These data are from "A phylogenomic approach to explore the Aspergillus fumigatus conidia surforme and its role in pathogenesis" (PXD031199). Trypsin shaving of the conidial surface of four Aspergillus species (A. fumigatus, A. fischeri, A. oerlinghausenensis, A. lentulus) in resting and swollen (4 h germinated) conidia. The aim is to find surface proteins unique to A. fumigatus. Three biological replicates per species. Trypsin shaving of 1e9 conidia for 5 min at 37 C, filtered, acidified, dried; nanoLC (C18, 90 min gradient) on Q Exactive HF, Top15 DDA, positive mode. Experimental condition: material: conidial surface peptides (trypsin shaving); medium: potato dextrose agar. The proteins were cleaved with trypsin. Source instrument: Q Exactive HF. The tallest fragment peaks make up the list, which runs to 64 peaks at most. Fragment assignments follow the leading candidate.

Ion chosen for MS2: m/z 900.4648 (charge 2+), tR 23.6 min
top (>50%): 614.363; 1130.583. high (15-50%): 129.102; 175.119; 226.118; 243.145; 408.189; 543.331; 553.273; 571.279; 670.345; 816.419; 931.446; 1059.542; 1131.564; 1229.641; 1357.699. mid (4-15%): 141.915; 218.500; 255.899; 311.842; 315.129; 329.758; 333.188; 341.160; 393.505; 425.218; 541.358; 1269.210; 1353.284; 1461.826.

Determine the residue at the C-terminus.
R, that is, arginine.

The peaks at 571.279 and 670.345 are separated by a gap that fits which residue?
gap=99.066; residue=valine (V); residue mass=99.068

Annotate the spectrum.
175.119: y1, 333.188: y3, 543.331: y5, 614.363: y6, 816.419: y8, 931.446: y9, 1059.542: y10, 1130.583: y11, 1229.641: y12, 1357.699: y13, 315.129: b3, 571.279: b5, 670.345: b6, 425.218: b4-H2O, 553.273: b5-H2O, 243.145: NK internal

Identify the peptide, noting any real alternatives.
EANKQVAKDSDAPIGTR (confidence 0.99)

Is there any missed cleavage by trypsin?
The sequence shows 2: after K4 and K8.